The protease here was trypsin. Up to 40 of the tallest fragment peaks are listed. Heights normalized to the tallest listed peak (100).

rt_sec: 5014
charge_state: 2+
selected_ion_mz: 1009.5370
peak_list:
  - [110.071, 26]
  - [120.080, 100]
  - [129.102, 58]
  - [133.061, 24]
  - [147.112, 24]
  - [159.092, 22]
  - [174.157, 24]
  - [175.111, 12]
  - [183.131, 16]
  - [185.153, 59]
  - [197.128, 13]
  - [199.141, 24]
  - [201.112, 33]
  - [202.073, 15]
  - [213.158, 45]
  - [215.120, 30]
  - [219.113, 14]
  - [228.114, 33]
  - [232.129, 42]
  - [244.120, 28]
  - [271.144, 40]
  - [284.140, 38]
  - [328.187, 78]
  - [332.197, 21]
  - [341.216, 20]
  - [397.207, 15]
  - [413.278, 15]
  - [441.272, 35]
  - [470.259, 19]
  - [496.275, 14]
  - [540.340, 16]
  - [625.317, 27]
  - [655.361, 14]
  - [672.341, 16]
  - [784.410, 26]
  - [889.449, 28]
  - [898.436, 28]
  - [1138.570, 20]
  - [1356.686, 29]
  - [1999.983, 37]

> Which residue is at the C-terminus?
That is asparagine (N).

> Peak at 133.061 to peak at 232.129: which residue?
Peak-to-peak difference 99.068; matches valine (V), residue mass 99.068.

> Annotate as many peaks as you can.
m/z 133.061: y1 +N
m/z 232.129: y2 +V
m/z 213.158: b2 +IV
m/z 328.187: b3 +D
m/z 441.272: b4 +L
m/z 540.340: b5 +V
m/z 655.361: b6 +D
m/z 784.410: b7 +E
m/z 1356.686: b12
m/z 413.278: a4
m/z 332.197: int FAL
m/z 120.080: immonium F

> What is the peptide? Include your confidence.
IVDLVDELDKDTVFALVN
Chance of being right: 0.99

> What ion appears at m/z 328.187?
The ion b3 gives the peak at m/z 328.187; it corresponds to the first 3 residues (IVD), charge 1+.

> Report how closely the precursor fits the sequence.
The expected m/z is 1009.5382, making the error -1.2 ppm.

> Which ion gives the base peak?
m/z 120.080 is due to immonium F, that is, the immonium ion of phenylalanine.